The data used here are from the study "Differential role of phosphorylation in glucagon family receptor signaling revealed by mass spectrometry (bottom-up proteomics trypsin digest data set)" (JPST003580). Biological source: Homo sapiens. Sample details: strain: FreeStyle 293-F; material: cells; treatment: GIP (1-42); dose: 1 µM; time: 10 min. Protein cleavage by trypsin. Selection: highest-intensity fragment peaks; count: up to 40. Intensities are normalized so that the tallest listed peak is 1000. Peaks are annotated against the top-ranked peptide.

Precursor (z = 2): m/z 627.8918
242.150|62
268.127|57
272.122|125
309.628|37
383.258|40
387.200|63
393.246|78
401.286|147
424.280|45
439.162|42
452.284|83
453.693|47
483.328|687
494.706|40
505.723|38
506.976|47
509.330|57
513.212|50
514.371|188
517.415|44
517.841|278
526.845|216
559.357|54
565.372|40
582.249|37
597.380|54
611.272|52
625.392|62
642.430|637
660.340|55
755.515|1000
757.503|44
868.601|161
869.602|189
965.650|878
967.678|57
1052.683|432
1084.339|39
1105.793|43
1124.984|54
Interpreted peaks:
* 401.286 = y3+
* 514.371 = y4+
* 642.430 = y5+
* 755.515 = y6+
* 868.601 = y7+
* 965.650 = y8+
* 483.328 = y8++
* 1052.683 = y9+
* 526.845 = y9++
* 517.841 = y9-H2O++
* 272.122 = b3-H2O+
* 242.150 = int LQ
* 452.284 = int PILQ
* 565.372 = int PILQL
Sequence: TTSPILQLLLR 0.99
Modifications: none
Calculated monoisotopic mass: 1253.7707 Da
Explained intensity: 78%
Precursor neutral mass: 1253.769 Da
Order taken from the database: L9-R11